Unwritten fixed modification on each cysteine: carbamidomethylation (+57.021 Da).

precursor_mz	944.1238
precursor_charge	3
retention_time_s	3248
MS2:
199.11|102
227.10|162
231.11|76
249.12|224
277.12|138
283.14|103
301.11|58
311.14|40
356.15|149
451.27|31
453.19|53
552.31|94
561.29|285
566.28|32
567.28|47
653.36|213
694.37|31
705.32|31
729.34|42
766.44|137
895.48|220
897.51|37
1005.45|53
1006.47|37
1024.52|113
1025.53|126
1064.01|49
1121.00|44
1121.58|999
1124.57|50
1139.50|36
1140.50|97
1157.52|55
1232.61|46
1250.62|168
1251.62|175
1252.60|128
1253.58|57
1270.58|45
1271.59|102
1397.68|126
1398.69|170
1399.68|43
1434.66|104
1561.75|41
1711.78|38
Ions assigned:
451.27 → y3+ +YLR
552.31 → y4+ +T
653.36 → y5+ +T
766.44 → y6+ +I
895.48 → y7+ +E
1024.52 → y8+ +E
1121.58 → y9+ +P
561.29 → y9++
1250.62 → y10+ +E
1397.68 → y11+ +F
277.12 → b2+ +EF
705.32 → b6+
1157.52 → b10+
1270.58 → b11+ +L
1232.61 → y10-H2O+
1006.47 → y16-NH3++
1139.50 → b10-H2O+
1140.50 → b10-NH3+
1252.60 → b11-H2O+
1253.58 → b11-NH3+
249.12 → a2+
199.11 → int PE-CO
227.10 → int PE
283.14 → int YF-CO
301.11 → int DGQ
311.14 → int YF
356.15 → int PEE
453.19 → int PPEE
566.28 → int PPEEL
729.34 → int PPEELY
1025.53 → y8+ 13C
1251.62 → y10+ 13C
1398.69 → y11+ 13C
Proposed peptide: EFDGQKPPEELYFEPEEITTYLR
Confidence: 99%
Calculated monoisotopic mass: 2829.3385 Da; Precursor error: +3.9 ppm; Bond coverage: 13 of 22; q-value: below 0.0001; Observed mass: 2829.350 Da

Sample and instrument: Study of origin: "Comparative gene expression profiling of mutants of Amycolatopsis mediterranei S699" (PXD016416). The sample was taken from Amycolatopsis mediterranei S699. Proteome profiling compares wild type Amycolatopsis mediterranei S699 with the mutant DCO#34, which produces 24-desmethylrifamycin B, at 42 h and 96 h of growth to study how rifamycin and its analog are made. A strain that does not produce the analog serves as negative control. Sample details: material: cells. Proteins were subjected to digestion with trypsin. The instrument in this experiment was Q Exactive.